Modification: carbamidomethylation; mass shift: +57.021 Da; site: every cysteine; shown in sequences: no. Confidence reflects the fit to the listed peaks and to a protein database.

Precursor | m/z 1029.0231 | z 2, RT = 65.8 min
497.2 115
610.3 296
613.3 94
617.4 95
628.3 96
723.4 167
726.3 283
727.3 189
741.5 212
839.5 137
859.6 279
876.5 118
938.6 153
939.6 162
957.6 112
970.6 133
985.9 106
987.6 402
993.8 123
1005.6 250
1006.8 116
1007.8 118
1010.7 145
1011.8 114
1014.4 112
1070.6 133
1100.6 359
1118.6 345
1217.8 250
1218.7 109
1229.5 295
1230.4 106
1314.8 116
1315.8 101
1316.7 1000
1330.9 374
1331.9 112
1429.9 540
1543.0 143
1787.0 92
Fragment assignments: b5-H2O = 497.2, b6-H2O = 610.3, y5 = 617.4, b6 = 628.3, b7-H2O = 723.4, b7 = 741.5, y7 = 859.6, b9-H2O = 939.6, b9 = 957.6, y8-NH3 = 970.6, y8 = 987.6, b10 = 1070.6, y9 = 1100.6, y11 = 1316.7, y12 = 1429.9, y13 = 1543.0
Call: EGAEQIISEIQNQLQ[Deamidated]N[Deamidated]LK
ID confidence: uncertain, 40%
Lower-ranked matches: EGAEQIISEIQN[Deamidated]QLQ[Deamidated]NLK (outside chance, 10%); EGAEQIISEIQN[Deamidated]QLQN[Deamidated]LK (outside chance, 10%); EGAEQIISEIQN[Deamidated]Q[Deamidated]LQNLK (outside chance, 5%)
Neutral mass: 2056.032 Da

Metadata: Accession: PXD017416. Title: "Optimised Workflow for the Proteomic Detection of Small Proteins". The sample was taken from Bacillus subtilis subsp. subtilis str. 168. Recorded for this sample: strain: 168 trp+; material: cells (intracellular proteins); extract: Lys-C digest; method: LTQ Orbitrap Elite, CID. Fragmentation type: CID. Fragments were measured at unit resolution, so match them within 0.5 m/z.